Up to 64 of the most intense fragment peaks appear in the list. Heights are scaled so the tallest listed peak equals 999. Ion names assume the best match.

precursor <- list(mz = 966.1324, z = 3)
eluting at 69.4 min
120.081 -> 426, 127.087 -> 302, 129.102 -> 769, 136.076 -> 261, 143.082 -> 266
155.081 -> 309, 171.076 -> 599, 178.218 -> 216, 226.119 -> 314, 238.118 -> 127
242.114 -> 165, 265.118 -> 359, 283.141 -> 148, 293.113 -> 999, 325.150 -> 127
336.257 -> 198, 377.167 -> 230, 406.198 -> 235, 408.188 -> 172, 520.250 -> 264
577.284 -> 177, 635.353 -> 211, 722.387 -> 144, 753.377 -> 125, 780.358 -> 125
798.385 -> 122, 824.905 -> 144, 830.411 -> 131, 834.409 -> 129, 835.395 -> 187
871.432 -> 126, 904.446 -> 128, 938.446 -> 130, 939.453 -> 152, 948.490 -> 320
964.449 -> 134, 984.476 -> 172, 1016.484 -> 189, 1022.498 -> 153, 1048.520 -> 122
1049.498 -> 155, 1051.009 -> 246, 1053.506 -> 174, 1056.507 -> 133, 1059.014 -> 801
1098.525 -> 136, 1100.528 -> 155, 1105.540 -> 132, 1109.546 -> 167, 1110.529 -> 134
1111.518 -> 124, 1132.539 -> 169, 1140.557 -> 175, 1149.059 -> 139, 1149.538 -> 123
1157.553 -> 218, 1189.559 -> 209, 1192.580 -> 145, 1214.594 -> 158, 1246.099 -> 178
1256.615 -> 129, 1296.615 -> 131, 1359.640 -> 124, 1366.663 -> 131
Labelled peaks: 120.08: imm(F); 136.08: imm(Y); 265.12: a2; 293.11: b2; 377.17: y3; 406.20: b3; 577.28: y5; 780.36: b6; 1059.01: y18 2+; 1100.53: y19-CH4SO 2+; 1132.54: y19 2+; 1157.55: y20-CH4SO 2+; 1189.56: y20 2+; 1246.10: y21 2+
Interpretation: YEILNM[Oxidation]PNLNEEQRNGFIQSLKDD - good
Modified residues: oxidation on M6
Chemical formula: C124H194N34O44S
Monoisotopic mass: 2895.3709 Da
Share of listed intensity explained: 32%
Taxon: Staphylococcus aureus

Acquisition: organism=Homo sapiens. The sample: extract: HLA-I bound peptides (immunoprecipitation). Measurement was carried out with no protease digestion. The peptide ions were fragmented by HCD; the mass spectrometer was Orbitrap Fusion Lumos.